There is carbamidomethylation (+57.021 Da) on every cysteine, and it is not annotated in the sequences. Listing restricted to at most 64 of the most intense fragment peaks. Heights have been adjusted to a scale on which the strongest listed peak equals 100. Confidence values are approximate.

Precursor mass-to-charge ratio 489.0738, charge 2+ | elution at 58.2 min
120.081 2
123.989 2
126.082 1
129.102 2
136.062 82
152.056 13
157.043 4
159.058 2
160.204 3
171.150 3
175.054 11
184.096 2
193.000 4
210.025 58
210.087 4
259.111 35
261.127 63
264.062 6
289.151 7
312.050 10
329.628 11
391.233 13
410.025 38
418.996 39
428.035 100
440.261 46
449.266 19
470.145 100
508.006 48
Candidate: no reliable match
Observed mass: 976.133 Da

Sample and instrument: Organism(s): Mus musculus. Experimental condition: extract: TiO2 phosphopeptide enrichment. The enzyme used for digestion was trypsin. Recorded on Q Exactive Plus.